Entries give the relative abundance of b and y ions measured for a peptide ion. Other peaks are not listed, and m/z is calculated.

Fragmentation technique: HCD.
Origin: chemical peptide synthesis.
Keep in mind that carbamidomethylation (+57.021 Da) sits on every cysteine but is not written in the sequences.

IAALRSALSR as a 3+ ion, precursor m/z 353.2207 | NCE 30
175.1190:21 <y1>
185.1284:11 <b2>
256.1656:1 <b3>
262.1510:2 <y2>
345.2063:1 <y6 2+>
375.2350:2 <y3>
401.7483:3 <y7 2+>
437.2669:42 <y8 2+>
442.2716:1 <b9 2+>
446.2722:3 <y4>
472.7854:100 <y9 2+>
533.3042:9 <y5>
683.4199:3 <b7>

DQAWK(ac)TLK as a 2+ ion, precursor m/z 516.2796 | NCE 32
147.1128:26 <y1>
244.0928:89 <b2>
260.1969:11 <y2>
315.1299:24 <b3>
359.2183:4 <y5 2+>
361.2445:31 <y3>
501.2092:1 <b4>
531.3501:47 <y4>
671.3148:2 <b5>
717.4294:66 <y5>
788.4665:100 <y6>

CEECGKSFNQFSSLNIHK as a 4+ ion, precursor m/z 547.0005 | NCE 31
147.1128:11 <y1>
284.1717:37 <y2>
290.0805:34 <b2>
312.6950:2 <y5 2+>
356.2110:8 <y6 2+>
397.2558:10 <y3>
399.7271:13 <y7 2+>
419.1231:17 <b3>
426.1548:4 <b7 2+>
473.2613:6 <y8 2+>
499.6890:10 <b8 2+>
511.2987:31 <y4>
537.2905:2 <y9 2+>
556.7104:29 <b9 2+>
579.1537:7 <b4>
594.3120:3 <y10 2+>
620.7397:35 <b10 2+>
624.3828:24 <y5>
636.1752:3 <b5>
694.2739:3 <b11 2+>
711.4148:52 <y6>
764.2702:5 <b6>
798.4468:100 <y7>
945.5153:20 <y8>
951.4114:2 <b16 2+>
998.3706:2 <b8>
1112.4136:5 <b9>

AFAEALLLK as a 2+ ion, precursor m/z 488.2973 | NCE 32
147.1128:12 <y1>
219.1128:62 <b2>
260.1969:23 <y2>
290.1499:8 <b3>
373.2809:21 <y3>
419.1925:3 <b4>
452.7787:2 <y8 2+>
486.3650:10 <y4>
490.2296:1 <b5>
557.4021:27 <y5>
603.3137:1 <b6>
686.4447:33 <y6>
757.4818:100 <y7>
904.5502:4 <y8>

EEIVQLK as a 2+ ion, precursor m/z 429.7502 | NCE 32
147.1128:56 <y1>
244.1656:4 <y4 2+>
259.0925:22 <b2>
260.1969:65 <y2>
300.7076:6 <y5 2+>
372.1765:2 <b3>
388.2554:47 <y3>
487.3239:100 <y4>
599.3035:5 <b5>
600.4079:50 <y5>
712.3876:6 <b6>
729.4505:4 <y6>

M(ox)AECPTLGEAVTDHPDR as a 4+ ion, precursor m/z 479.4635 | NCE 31
175.1190:49 <y1>
219.0798:33 <b2>
262.6324:19 <y4 2+>
290.1459:7 <y2>
348.1224:28 <b3>
370.6697:12 <y6 2+>
387.1987:93 <y3>
420.2039:5 <y7 2+>
455.7225:9 <y8 2+>
508.1530:77 <b4>
520.2438:5 <y9 2+>
524.2576:100 <y4>
548.7545:37 <y10 2+>
605.2058:5 <b5>
605.2966:5 <y11 2+>
639.2845:7 <y5>
706.2535:26 <b6>
740.3322:28 <y6>
839.4006:16 <y7>
876.3590:5 <b8>
910.4377:14 <y8>

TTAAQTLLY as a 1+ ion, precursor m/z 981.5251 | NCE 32
203.1026:27 <b2>
274.1397:68 <b3>
295.1652:29 <y2>
345.1768:100 <b4>
473.2354:53 <b5>
574.2831:60 <b6>
687.3672:41 <b7>
800.4512:14 <b8>

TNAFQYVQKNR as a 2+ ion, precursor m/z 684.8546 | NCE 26
175.1190:29 <y1>
216.0979:90 <b2>
287.1350:95 <b3>
289.1619:24 <y2>
417.2568:37 <y3>
434.2034:28 <b4>
541.7907:58 <y8 2+>
545.3154:55 <y4>
562.2620:22 <b5>
577.3093:72 <y9 2+>
634.3307:35 <y10 2+>
644.3839:53 <y5>
807.4471:100 <y6>
935.5057:84 <y7>
1082.5741:51 <y8>
1153.6113:27 <y9>

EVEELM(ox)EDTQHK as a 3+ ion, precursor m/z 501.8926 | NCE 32
147.1128:38 <y1>
229.1183:20 <b2>
257.1426:10 <y4 2+>
284.1717:49 <y2>
314.6561:5 <y5 2+>
358.1609:4 <b3>
379.1774:12 <y6 2+>
412.2303:8 <y3>
452.6951:94 <y7 2+>
487.2035:2 <b4>
509.2371:100 <y8 2+>
513.2780:54 <y4>
573.7584:23 <y9 2+>
628.3049:61 <y5>
638.2797:26 <y10 2+>
687.8139:3 <y11 2+>
757.3475:95 <y6>
904.3829:40 <y7>
1017.4670:12 <y8>
1146.5095:2 <y9>

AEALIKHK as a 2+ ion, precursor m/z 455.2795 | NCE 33
147.1128:34 <y1>
201.0870:100 <b2>
272.1241:53 <b3>
284.1717:69 <y2>
319.7210:6 <y5 2+>
355.2396:22 <y6 2+>
385.2082:12 <b4>
412.2667:30 <y3>
419.7609:9 <y7 2+>
498.2922:4 <b5>
525.3508:36 <y4>
638.4348:31 <y5>
709.4719:70 <y6>
838.5145:8 <y7>